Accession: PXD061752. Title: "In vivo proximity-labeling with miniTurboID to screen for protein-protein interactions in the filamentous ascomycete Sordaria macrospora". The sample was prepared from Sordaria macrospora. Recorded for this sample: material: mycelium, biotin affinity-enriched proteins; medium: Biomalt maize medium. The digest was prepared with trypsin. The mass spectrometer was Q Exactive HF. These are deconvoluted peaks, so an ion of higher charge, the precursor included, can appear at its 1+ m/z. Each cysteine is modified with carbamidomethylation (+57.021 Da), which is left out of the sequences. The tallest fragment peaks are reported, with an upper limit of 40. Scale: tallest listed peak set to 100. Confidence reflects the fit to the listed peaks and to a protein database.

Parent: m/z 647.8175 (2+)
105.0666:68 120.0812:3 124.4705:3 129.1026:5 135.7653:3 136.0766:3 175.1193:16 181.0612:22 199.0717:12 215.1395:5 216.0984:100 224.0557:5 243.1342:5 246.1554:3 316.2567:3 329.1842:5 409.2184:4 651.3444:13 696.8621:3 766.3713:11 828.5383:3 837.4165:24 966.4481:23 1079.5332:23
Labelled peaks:
136.0766: imm. Y
175.1193: y1
199.0717: b2-NH3
215.1395: internal-LE-CO
216.0984: b2
243.1342: internal-LE
246.1554: y2
329.1842: b3
409.2184: y3
651.3444: y5
766.3713: y6
837.4165: y7
966.4481: y8
1079.5332: y9
Leading candidate: SQLEADEIYAR
Match confidence: 0.99
Formula: C55H87N15O21
Precursor mass error: +0.3 ppm
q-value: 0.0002
From protein: CUE domain-containing protein (SMACR_06723, A0A8S8ZTC6)
Position in protein: 146-156
Precursor neutral mass: 1293.620 Da